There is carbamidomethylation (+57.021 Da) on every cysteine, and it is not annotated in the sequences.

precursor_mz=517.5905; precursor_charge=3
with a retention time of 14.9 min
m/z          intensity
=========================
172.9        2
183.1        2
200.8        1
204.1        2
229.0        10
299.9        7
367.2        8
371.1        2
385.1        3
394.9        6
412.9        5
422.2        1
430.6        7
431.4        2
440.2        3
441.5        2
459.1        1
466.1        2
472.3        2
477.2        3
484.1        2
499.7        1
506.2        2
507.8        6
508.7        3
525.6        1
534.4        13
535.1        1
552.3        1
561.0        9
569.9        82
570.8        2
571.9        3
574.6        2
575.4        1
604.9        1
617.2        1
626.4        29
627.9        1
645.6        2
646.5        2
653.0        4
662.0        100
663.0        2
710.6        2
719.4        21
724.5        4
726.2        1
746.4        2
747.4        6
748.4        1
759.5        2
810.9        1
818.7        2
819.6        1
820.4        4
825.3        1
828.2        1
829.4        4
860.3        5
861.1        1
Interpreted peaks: 477.2 (y9^2), 534.4 (y10^2 +N), 569.9 (y11^2 +A), 626.4 (y12^2 +L), 662.0 (y13^2 +A), 719.4 (y14^2 +D), 229.0 (b2 +LD), 299.9 (b3 +A), 412.9 (b4 +L), 385.1 (a4), 561.0 (y11-NH3^2 or y11-H2O^2)
Candidate peptides:
1. LDALANGHGTEEAPR (0.99)
Molecular formula: C64H103N21O24
Theoretical neutral mass: 1549.7485 Da
Mass error: +0.8 ppm
Matched intensity: 70%
Protein: oligopeptidase A (Amuc_2167, B2UPU6)
Taxon: Akkermansia muciniphila
Measured neutral mass: 1549.750 Da
Residues the ladder does not order: G7-R15

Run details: Derived from Akkermansia muciniphila ATCC BAA-835. Recorded for this sample: strain: Muc T (ATCC BAA-835); material: cells; genotype: wild type; medium: basal medium with 0.5% purified mucin; time: 15 h. Protein cleavage by trypsin. For these measurements the instrument was LTQ Orbitrap and fragmentation was done by CID. The fragment scans are low resolution (about ±0.5 m/z).